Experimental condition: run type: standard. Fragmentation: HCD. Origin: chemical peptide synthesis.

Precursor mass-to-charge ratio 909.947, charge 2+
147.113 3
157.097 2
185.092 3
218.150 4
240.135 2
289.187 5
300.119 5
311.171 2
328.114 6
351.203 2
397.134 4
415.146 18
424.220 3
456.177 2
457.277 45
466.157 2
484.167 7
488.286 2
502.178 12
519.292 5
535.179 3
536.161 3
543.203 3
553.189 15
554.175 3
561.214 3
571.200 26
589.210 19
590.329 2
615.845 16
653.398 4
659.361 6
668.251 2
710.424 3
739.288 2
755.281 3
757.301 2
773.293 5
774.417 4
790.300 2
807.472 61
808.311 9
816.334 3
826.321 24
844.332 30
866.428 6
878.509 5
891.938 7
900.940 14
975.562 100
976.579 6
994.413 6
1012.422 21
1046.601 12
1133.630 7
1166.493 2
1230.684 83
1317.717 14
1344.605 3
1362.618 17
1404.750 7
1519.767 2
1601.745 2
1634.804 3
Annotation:
147.113 y1
218.150 y2
289.187 y3
457.277 y5
653.398 y7
710.424 y8
807.472 y9
878.509 y10
975.562 y11
488.286 y11^2
1046.601 y12
1133.630 y13
1230.684 y14
615.845 y14^2
1317.717 y15
659.361 y15^2
1404.750 y16
1519.767 y17
1634.804 y18
866.428 y19^2
185.092 b2
300.119 b3
415.146 b4
502.178 b5
589.210 b6
773.293 b8
844.332 b9
1012.422 b11
1166.493 b13
1362.618 b15
1601.745 b18
397.134 b4-H2O
484.167 b5-H2O
571.200 b6-H2O
668.251 b7-H2O
755.281 b8-H2O
826.321 b9-H2O
994.413 b11-H2O
1344.605 b15-H2O
157.097 a2
561.214 a6
816.334 a9
900.940 precursor-H2O^2
240.135 internal APA
311.171 internal PAAA
328.114 internal PDD
351.203 internal PGPV
424.220 internal PSAPA
519.292 internal PAPGPV
Peptide: SPDDSSPSAPAPGPVPAAAK
Est. probability: 0.99
Formula: C78H123N21O29
Neutral mass: 1817.879 Da
Residues whose order the peaks leave open: P14-V15, P16-A17